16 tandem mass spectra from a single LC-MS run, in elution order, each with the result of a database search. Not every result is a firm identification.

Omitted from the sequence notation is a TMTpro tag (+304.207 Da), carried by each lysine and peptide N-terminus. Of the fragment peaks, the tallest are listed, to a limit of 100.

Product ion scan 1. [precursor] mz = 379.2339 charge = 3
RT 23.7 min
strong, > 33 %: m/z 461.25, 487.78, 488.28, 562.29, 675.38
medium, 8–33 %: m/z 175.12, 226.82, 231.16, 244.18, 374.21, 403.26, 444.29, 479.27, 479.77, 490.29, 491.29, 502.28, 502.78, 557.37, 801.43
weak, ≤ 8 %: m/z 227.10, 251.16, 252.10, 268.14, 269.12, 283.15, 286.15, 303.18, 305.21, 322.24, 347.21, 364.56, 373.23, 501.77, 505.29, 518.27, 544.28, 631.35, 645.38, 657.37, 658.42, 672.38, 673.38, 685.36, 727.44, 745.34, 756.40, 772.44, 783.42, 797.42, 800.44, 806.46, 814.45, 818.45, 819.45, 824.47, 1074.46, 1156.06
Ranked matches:
  RITSAQR [99%]
Chemical formula: C41[13C]7H87N15[15N]2O14
Error: +0.4 ppm
Stretches of unproven order: none
Peak annotations:
| m/z | ion |
|---|---|
| 175.12 | y(1) |
| 231.16 | b(1)^2 |
| 286.15 | y(2)-NH3 |
| 303.18 | y(2) |
| 305.21 | tag ion |
| 373.23 | precursor-H2O^3 |
| 374.21 | y(3) |
| 461.25 | y(4) |
| 544.28 | y(5)-H2O |
| 557.37 | b(2)-NH3 |
| 562.29 | y(5) |
| 657.37 | y(6)-H2O |
| 658.42 | b(3)-NH3 |
| 675.38 | y(6) |

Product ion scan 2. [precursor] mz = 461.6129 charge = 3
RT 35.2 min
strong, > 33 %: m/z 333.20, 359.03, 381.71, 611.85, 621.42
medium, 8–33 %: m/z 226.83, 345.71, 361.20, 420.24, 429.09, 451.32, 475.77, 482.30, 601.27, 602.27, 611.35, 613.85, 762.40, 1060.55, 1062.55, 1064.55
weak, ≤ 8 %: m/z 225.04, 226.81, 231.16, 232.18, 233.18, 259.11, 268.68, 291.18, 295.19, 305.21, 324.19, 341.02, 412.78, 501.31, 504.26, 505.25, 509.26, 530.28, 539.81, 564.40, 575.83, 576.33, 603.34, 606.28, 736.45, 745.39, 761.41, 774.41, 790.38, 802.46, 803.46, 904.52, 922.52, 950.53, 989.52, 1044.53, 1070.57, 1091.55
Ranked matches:
  RGEDAVK [30%]
  anything else [70%]
Peak annotations:
| m/z | ion |
|---|---|
| 231.16 | b(1)^2 |
| 305.21 | tag ion |
| 324.19 | b(3)^2 |
| 381.71 | b(4)^2 |
| 451.32 | y(1) |
| 501.31 | b(2)-NH3 |
| 621.42 | y(3) |
| 736.45 | y(4) |
| 762.40 | b(4) |
| 922.52 | y(6) |

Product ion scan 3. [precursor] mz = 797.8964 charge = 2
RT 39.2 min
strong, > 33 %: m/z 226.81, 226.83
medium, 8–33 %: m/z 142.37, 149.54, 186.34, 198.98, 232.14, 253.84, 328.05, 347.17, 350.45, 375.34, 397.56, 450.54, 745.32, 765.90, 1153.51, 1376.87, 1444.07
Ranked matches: not identified

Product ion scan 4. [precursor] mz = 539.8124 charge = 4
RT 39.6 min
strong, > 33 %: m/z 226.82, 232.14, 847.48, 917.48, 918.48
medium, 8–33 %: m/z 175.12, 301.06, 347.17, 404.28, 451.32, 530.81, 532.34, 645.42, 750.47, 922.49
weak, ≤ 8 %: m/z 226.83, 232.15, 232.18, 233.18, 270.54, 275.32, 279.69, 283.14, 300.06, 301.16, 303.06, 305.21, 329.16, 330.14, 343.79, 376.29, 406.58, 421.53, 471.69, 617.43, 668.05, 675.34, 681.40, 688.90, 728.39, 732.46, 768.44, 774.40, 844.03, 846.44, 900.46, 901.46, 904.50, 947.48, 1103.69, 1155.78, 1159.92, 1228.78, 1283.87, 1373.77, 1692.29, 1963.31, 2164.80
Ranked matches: no reliable match

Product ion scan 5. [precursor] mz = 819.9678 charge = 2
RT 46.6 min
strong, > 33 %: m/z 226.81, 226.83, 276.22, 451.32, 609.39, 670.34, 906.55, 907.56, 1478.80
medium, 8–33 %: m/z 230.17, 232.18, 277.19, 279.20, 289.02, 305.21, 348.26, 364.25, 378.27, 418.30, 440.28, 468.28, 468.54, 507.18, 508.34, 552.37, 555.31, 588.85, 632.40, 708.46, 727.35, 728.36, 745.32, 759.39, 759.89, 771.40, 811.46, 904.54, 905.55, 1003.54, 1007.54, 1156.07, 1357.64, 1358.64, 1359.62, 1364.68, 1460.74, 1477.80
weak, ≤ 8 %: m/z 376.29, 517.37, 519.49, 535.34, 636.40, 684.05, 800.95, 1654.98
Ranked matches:
  LVDNQEQGK [80%]
  anything else [20%]
Peak annotations:
| m/z | ion |
|---|---|
| 305.21 | tag ion |
| 418.30 | b(1) |
| 451.32 | y(1) |
| 508.34 | y(2) |
| 517.37 | b(2) |
| 632.40 | b(3) |
| 636.40 | y(3) |
| 811.46 | precursor-NH3^2 |
| 1003.54 | b(6) |
| 1007.54 | y(6) |

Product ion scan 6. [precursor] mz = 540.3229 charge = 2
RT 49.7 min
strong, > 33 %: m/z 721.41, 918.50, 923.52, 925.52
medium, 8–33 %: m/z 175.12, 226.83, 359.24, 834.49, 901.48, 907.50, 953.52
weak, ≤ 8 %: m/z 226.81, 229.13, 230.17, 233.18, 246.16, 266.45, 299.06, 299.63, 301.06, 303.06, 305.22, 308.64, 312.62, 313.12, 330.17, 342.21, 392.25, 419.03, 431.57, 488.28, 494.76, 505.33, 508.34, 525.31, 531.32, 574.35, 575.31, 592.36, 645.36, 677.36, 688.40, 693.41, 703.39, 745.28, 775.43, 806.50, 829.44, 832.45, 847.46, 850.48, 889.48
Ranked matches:
  SLSEIAR [45%]
  SLSELAR [45%]
The I/L forms fit the peaks equally well.
Peak annotations, taking the likeliest candidate:
| m/z | ion |
|---|---|
| 175.12 | y(1) |
| 229.13 | y(2)-NH3 |
| 246.16 | y(2) |
| 305.22 | tag ion |
| 330.17 | internal LSE |
| 342.21 | y(3)-NH3 |
| 359.24 | y(3) |
| 392.25 | b(1) |
| 488.28 | y(4) |
| 505.33 | b(2) |
| 531.32 | precursor-H2O^2 |
| 574.35 | b(3)-H2O |
| 575.31 | y(5) |
| 592.36 | b(3) |
| 688.40 | y(6) |
| 693.41 | a(4) |
| 703.39 | b(4)-H2O |
| 721.41 | b(4) |
| 834.49 | b(5) |

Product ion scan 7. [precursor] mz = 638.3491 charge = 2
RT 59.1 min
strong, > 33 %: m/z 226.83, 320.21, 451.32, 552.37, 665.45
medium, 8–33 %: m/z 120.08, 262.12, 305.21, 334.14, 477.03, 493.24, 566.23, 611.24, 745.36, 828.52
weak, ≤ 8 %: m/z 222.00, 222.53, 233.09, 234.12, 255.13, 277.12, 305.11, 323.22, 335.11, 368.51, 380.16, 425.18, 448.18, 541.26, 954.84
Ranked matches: not identified

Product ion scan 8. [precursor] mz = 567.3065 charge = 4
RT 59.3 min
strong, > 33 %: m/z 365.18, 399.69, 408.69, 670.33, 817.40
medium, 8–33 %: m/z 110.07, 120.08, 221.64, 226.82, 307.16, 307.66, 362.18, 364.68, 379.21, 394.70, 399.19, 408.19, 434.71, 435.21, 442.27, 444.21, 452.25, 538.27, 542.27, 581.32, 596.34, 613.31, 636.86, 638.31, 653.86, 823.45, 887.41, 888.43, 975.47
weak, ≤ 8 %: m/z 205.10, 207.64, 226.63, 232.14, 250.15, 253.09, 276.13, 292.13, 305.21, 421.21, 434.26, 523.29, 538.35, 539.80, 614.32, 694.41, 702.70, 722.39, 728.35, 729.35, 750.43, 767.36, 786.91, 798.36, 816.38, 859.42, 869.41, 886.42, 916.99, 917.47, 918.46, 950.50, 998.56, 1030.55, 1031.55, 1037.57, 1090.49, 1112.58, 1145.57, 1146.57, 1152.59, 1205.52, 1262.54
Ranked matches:
  EFIEHDLGPEGMKR [75%]
  anything else [25%]
Peak annotations:
| m/z | ion |
|---|---|
| 110.07 | imm. H |
| 120.08 | imm. F |
| 305.21 | tag ion |
| 434.26 | b(1) |
| 538.27 | b(6)^2 |
| 539.80 | y(7)^2 |
| 581.32 | b(2) |
| 596.34 | y(8)^2 |
| 614.32 | b(8)-H2O^2 |
| 653.86 | y(9)^2 |
| 694.41 | b(3) |
| 722.39 | y(10)^2 |
| 786.91 | y(11)^2 |
| 823.45 | b(4) |
| 916.99 | y(13)^2 |

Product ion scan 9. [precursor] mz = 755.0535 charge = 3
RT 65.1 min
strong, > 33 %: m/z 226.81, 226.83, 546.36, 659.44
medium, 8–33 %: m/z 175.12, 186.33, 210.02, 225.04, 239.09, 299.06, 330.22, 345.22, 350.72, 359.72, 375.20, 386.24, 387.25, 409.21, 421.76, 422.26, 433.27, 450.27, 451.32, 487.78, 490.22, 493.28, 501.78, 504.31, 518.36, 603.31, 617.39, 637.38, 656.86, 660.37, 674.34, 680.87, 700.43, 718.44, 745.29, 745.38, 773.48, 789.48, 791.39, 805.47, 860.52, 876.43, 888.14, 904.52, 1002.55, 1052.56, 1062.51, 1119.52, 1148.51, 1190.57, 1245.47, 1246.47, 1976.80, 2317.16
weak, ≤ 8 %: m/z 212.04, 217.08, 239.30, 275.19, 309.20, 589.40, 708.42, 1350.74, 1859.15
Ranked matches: no reliable match

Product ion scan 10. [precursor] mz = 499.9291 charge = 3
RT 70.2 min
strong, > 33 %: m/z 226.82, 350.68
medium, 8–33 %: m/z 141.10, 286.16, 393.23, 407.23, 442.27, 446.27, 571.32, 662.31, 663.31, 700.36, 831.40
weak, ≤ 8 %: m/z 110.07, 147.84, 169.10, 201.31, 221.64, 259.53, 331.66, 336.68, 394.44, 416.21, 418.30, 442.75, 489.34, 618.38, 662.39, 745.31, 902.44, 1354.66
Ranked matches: unknown

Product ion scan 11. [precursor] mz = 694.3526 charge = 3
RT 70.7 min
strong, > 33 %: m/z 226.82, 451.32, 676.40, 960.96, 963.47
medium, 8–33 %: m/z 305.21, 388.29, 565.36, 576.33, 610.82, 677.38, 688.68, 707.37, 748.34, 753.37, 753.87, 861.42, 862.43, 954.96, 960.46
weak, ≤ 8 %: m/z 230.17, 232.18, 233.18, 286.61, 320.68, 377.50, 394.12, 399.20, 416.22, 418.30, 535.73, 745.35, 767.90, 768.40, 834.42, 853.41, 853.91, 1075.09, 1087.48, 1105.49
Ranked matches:
  AAEMLREDLSNMGPSR [90%]
  AAEMLREDLANM[Oxidation]GPSR [5%]
More than one sequence is compatible with the scan.
Chemical formula: C79[13C]7H146N24[15N]2O29S2
Error: -0.3 ppm
Stretches of unproven order: A2-E3, L5-R6, E7-D8, S10-N11, G13-R16
Peak annotations, taking the likeliest candidate:
| m/z | ion |
|---|---|
| 305.21 | tag ion |
| 399.20 | y(4)-NH3 |
| 416.22 | y(4) |
| 576.33 | b(3) |
| 610.82 | b(8)^2 |
| 688.68 | precursor-NH3^3 |
| 707.37 | b(4) |
| 748.34 | y(7) |
| 753.37 | y(13)^2 |
| 753.87 | y(13)^2 isotope |
| 767.90 | b(11)^2 |
| 768.40 | b(11)^2 isotope |
| 853.41 | y(15)^2 |
| 853.91 | y(15)^2 isotope |
| 861.42 | y(8) |
| 1087.48 | y(10)-H2O |
| 1105.49 | y(10) |

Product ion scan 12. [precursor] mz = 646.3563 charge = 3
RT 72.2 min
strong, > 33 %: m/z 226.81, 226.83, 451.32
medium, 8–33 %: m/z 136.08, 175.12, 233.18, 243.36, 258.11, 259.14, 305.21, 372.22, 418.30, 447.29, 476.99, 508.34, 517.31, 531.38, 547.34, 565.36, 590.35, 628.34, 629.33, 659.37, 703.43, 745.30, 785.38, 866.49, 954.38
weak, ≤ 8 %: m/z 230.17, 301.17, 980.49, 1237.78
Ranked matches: no confident match

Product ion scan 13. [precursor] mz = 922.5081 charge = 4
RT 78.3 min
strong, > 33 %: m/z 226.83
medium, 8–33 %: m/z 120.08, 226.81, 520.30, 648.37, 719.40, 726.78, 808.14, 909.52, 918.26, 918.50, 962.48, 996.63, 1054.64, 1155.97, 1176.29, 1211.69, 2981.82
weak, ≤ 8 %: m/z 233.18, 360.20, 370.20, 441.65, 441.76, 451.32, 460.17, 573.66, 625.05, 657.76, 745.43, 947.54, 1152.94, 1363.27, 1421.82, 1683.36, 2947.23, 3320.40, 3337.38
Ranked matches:
  SQQAQDGFVEDADLEKLQELNLKR [90%]
Chemical formula: C142[13C]21H267N37[15N]6O52
Error: -1.7 ppm
Stretches of unproven order: S1-Q2, G7-V9, E10-D11, A12-D13, L14-R24
Peak annotations:
| m/z | ion |
|---|---|
| 120.08 | imm. F |
| 520.30 | b(2) |
| 648.37 | b(3) |
| 719.40 | b(4) |
| 726.78 | y(13)^3 |
| 808.14 | y(15)^3 |
| 918.26 | precursor-NH3^4 |
| 918.50 | precursor-NH3^4 isotope |
| 947.54 | y(19)^3 |
| 962.48 | b(6) |
| 996.63 | y(11)^2 |
| 1211.69 | y(15)^2 |
| 1363.27 | y(18)^2 |

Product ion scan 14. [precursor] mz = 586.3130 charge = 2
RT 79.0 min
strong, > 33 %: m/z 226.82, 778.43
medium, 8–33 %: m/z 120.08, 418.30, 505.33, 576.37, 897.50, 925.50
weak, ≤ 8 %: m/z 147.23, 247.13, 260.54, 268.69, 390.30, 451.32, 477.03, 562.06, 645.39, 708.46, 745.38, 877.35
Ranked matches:
  ISASDFLD [80%]
  anything else [20%]
Peak annotations:
| m/z | ion |
|---|---|
| 120.08 | imm. F |
| 247.13 | y(2) |
| 390.30 | a(1) |
| 418.30 | b(1) |
| 505.33 | b(2) |
| 576.37 | b(3) |
| 645.39 | b(4)-H2O |
| 778.43 | b(5) |
| 897.50 | a(6) |
| 925.50 | b(6) |

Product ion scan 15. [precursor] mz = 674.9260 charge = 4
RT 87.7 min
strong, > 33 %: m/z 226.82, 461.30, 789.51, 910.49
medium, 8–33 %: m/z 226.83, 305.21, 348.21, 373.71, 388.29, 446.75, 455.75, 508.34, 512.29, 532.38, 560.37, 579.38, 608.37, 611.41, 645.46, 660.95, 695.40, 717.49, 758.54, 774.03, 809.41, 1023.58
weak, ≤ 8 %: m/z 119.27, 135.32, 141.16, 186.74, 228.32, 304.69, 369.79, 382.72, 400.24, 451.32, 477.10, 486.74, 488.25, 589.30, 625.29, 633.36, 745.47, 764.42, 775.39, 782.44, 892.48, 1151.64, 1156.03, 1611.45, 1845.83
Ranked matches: unknown

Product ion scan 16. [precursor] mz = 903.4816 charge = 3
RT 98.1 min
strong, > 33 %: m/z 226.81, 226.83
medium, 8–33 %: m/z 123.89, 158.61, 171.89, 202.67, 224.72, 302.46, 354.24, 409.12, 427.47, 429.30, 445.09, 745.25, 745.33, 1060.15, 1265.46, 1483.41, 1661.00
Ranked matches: unidentified

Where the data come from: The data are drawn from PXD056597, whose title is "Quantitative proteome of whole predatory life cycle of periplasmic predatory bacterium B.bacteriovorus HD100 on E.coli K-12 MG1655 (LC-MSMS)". Sample species: Bdellovibrio bacteriovorus HD100. Recorded for this sample: strain: HD100 and K-12 MG1655; material: cell pellet; genotype: wild type; medium: Ca/HEPES buffer. Enzyme used for proteolysis: trypsin. Instrument of acquisition: Orbitrap Fusion Lumos.